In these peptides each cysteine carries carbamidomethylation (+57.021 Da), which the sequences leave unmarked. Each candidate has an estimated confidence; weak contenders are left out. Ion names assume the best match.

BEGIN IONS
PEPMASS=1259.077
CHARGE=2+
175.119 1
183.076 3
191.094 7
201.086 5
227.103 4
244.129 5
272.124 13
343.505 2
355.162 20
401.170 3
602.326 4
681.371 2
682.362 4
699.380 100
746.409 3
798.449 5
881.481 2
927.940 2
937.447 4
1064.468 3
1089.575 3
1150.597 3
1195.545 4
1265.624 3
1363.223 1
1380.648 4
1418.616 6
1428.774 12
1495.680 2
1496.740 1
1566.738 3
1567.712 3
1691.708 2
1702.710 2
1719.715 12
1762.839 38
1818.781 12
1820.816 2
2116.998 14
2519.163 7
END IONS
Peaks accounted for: y1 +R (175.119), y5 (602.326), y6 +P (699.380), y7 +V (798.449), y10 +QSH (1150.597), y11 +D (1265.624), y12 +D (1380.648), y13 +D (1495.680), y16 +PVA (1762.839), y19 +PEQ (2116.998), b2 +[Acetyl]-SA (201.086), b3 +A (272.124), b4 +E (401.170), b16 (1719.715), b17 +V (1818.781), y6-H2O (681.371), y17-NH3(2+) (937.447), b2-H2O (183.076), a3 (244.129), a16 (1691.708), internal-EP (227.103), internal-PEQ (355.162)
Sequence: [Acetyl]-SAAEPEQPVADDDQSHVPPQTTR (very high, 99%)
Molecular formula: C104H161N31O42
Bond coverage: 12 of 22
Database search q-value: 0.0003
Protein match: Transcriptional regulatory protein pdtaR (pdtaR, A0ABY3Z930)
Residues the ladder does not order: S1-A2, P5-Q7, P8-A10, Q14-H16, P19-T22

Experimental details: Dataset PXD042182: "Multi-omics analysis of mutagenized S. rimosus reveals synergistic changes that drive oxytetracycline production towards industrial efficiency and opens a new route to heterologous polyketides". The biological material was derived from Streptomyces rimosus subsp. rimosus. The sample: material: cells. The digestion used trypsin. The instrument in this experiment was Q Exactive HF. These are deconvoluted peaks, so an ion of higher charge, the precursor included, can appear at its 1+ m/z.